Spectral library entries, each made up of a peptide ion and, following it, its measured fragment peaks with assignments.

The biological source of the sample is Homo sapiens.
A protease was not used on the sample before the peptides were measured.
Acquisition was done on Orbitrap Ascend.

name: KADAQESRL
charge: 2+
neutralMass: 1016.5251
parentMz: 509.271
MZ: [112.051, 129.102, 131.507, 133.320, 155.118, 164.115, 183.114, 200.140, 220.910, 221.961, 287.905, 319.750, 327.754, 405.803, 500.269, 504.281, 632.338, 703.376, 712.269, 731.609, 767.405, 776.356, 818.399, 889.439, 899.422, 904.450, 1000.509, 1017.533]
rel: [12, 75, 12, 12, 14, 14, 14, 24, 13, 19, 14, 13, 14, 19, 17, 20, 27, 79, 20, 18, 20, 26, 181, 203, 33, 140, 101, 999]
ann: [null, null, null, null, null, null, "b2-17", "b2", null, null, null, null, null, null, "precursor-18^2", "y4", "y5", "y6", null, null, null, null, "y7", "y8", null, null, null, "precursor"]
Confidence: almost certain

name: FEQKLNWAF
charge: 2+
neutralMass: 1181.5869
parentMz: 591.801
MZ: [120.081, 129.066, 132.102, 157.134, 159.092, 166.086, 177.102, 183.149, 185.129, 188.071, 197.129, 200.103, 203.139, 205.097, 222.124, 231.113, 233.165, 237.123, 243.150, 249.123, 259.122, 259.181, 260.161, 276.134, 277.118, 285.193, 287.176, 294.145, 302.149, 313.187, 318.182, 319.177, 332.198, 344.196, 346.176, 347.171, 358.213, 361.224, 389.219, 407.229, 407.263, 415.233, 417.213, 424.284, 432.261, 459.744, 460.256, 473.742, 483.293, 528.317, 545.347, 573.341, 628.346, 724.379, 760.402, 778.429, 831.431, 871.439, 888.462, 906.486, 929.455, 946.484, 1000.487, 1017.517]
rel: [999, 37, 108, 353, 149, 165, 105, 37, 196, 41, 46, 37, 275, 466, 84, 81, 38, 76, 34, 167, 166, 48, 135, 617, 81, 109, 209, 44, 53, 250, 88, 49, 245, 81, 117, 359, 53, 144, 421, 778, 37, 267, 62, 83, 795, 81, 906, 51, 42, 40, 41, 143, 34, 51, 83, 41, 34, 47, 85, 111, 46, 104, 41, 68]
ann: ["imm. F", null, null, null, "imm. W", "y1", null, null, null, null, null, null, null, null, null, null, null, "y2", null, "a2", null, null, null, null, "b2", null, null, null, null, null, null, null, null, null, null, null, null, null, null, null, null, null, null, null, null, null, null, "b7^2", null, null, null, null, "b5-18", null, "b6", "y6", null, null, null, "y7", "b7-17", "b7", "b8-17", "b8"]
Confidence: almost certain

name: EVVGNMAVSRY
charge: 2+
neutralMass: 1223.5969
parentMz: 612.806
MZ: [118.123, 120.081, 136.076, 138.055, 146.060, 147.411, 159.092, 165.846, 166.087, 183.113, 186.311, 187.109, 188.071, 195.077, 201.124, 206.101, 211.108, 213.088, 217.083, 229.119, 230.942, 271.140, 292.130, 292.886, 347.170, 356.071, 359.172, 361.431, 382.174, 409.187, 423.197, 425.215, 432.192, 446.290, 448.220, 458.748, 513.254, 524.284, 554.576, 595.322, 713.130, 726.361, 779.339, 840.409, 880.401, 897.424, 951.237, 996.495, 1001.449, 1223.594]
rel: [99, 72, 59, 55, 60, 43, 200, 41, 74, 195, 42, 49, 618, 74, 440, 125, 59, 116, 53, 185, 48, 72, 219, 50, 80, 63, 140, 50, 61, 213, 101, 139, 56, 105, 164, 57, 122, 179, 61, 373, 103, 199, 111, 137, 139, 999, 72, 682, 80, 257]
ann: [null, null, "imm. Y", null, null, null, null, null, null, null, null, "internal VS", null, null, "a2", null, "b2-18", null, null, "b2", null, "internal VGN", null, null, null, null, null, null, null, null, null, "y3", null, null, null, null, null, "y4", null, "y5", null, "y6", null, "y7", "y8-17", "y8", null, "y9", null, null]
Confidence: almost certain

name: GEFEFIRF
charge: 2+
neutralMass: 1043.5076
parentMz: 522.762
MZ: [110.071, 120.081, 129.103, 130.065, 132.102, 136.076, 141.066, 159.091, 165.055, 166.086, 166.095, 173.129, 182.081, 185.165, 187.071, 201.124, 215.140, 217.082, 221.129, 223.109, 226.156, 231.113, 233.150, 233.166, 245.077, 249.123, 261.160, 267.109, 267.134, 277.119, 288.134, 288.203, 289.119, 299.134, 305.161, 317.145, 322.187, 334.141, 357.250, 364.127, 382.137, 419.229, 424.186, 429.730, 435.272, 495.223, 527.287, 564.314, 582.339, 608.304, 637.335, 647.313, 665.326, 693.373, 711.383, 736.759, 750.414, 760.406, 778.409, 783.518, 858.451, 861.445, 879.456, 1026.527]
rel: [82, 999, 46, 56, 36, 73, 181, 45, 36, 446, 29, 32, 44, 72, 68, 43, 66, 33, 37, 71, 33, 39, 71, 93, 36, 326, 27, 69, 435, 189, 27, 31, 33, 27, 27, 218, 116, 34, 32, 40, 78, 69, 53, 36, 168, 105, 32, 28, 903, 145, 31, 39, 672, 98, 758, 32, 228, 32, 702, 87, 914, 170, 491, 346]
ann: [null, "imm. F", null, null, null, null, null, null, null, "y1", null, null, null, null, "b2", null, null, null, null, null, null, null, null, "internal FI-28", null, "internal EF-28", "internal FI", null, null, "internal EF", null, null, null, null, "y2-17", null, "y2", "b3", null, null, null, null, "internal FEF", "y6^2", "y3", null, null, null, "y4", null, null, null, null, "y5-18", "y5", null, null, null, null, null, "y6", null, null, null]
Confidence: almost certain

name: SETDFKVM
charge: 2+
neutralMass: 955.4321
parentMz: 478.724
MZ: [110.071, 120.081, 126.055, 129.102, 133.032, 136.076, 140.071, 143.118, 150.058, 154.050, 166.087, 171.077, 181.061, 183.113, 185.092, 188.071, 189.087, 199.072, 201.123, 217.082, 219.134, 245.077, 249.127, 276.171, 294.170, 363.144, 364.754, 370.686, 375.238, 377.221, 391.197, 415.144, 418.163, 421.663, 433.153, 460.712, 461.211, 465.234, 469.718, 469.807, 474.234, 490.269, 492.244, 522.746, 524.291, 562.214, 573.305, 579.332, 591.314, 596.281, 615.419, 630.334, 639.316, 655.390, 690.308, 702.346, 711.374, 727.293, 728.503, 740.366, 750.383, 789.377, 807.383, 955.411]
rel: [51, 297, 269, 530, 101, 69, 63, 79, 183, 148, 114, 293, 69, 63, 60, 71, 999, 77, 142, 789, 48, 134, 89, 288, 209, 46, 94, 50, 74, 131, 65, 80, 150, 47, 50, 48, 129, 191, 166, 149, 59, 180, 139, 133, 276, 46, 134, 74, 545, 252, 150, 44, 165, 64, 53, 62, 46, 175, 136, 595, 46, 71, 82, 95]
ann: [null, "imm. F", null, null, null, null, null, null, "y1", null, null, null, null, null, null, null, "a2", "b2-18", null, "b2", null, null, "y2", "internal FK", null, null, null, "y6^2", "internal FKV", "y3", "internal DFK", "b4-18", null, null, "b4", null, null, null, "precursor-18^2", null, null, "internal DFKV", "internal TDFK", null, "y4", "b5-18", null, null, null, null, null, null, "y5", null, "b6-18", null, null, null, null, "y6", null, "b7-18", "b7", null]
Confidence: almost certain

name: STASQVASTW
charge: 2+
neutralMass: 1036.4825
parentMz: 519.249
MZ: [120.081, 129.103, 132.102, 135.034, 136.076, 143.082, 145.097, 146.060, 149.045, 159.092, 161.092, 166.086, 171.076, 173.092, 188.071, 189.087, 189.124, 201.124, 205.097, 216.098, 217.082, 219.134, 221.083, 242.114, 245.077, 245.093, 249.160, 281.051, 299.062, 299.171, 306.145, 341.019, 344.977, 357.157, 359.029, 386.203, 415.037, 428.193, 457.205, 475.216, 487.193, 501.213, 538.262, 556.271, 574.284, 575.262, 616.236, 622.272, 661.340, 705.369, 706.317, 733.392, 735.380, 782.312, 794.395, 800.324, 805.433, 833.429, 835.357, 848.403, 853.349, 865.433, 871.359, 906.399]
rel: [490, 53, 67, 44, 137, 83, 78, 42, 216, 168, 65, 372, 68, 44, 999, 88, 59, 77, 362, 51, 100, 53, 83, 99, 42, 49, 59, 704, 211, 41, 258, 95, 96, 91, 44, 68, 273, 42, 45, 60, 44, 48, 57, 56, 93, 101, 296, 50, 48, 52, 55, 59, 43, 84, 104, 73, 44, 296, 152, 87, 77, 380, 166, 41]
ann: [null, null, null, null, null, null, null, null, null, "imm. W", "a2", null, "b2-18", null, null, "b2", null, null, "y1", null, null, null, null, "b3-18", null, null, null, null, null, null, "y2", null, null, null, null, null, null, null, "b5-18", "b5", null, null, null, "b6-18", "b6", null, null, null, null, null, null, null, null, null, null, null, null, null, null, null, null, null, null, null]
Confidence: almost certain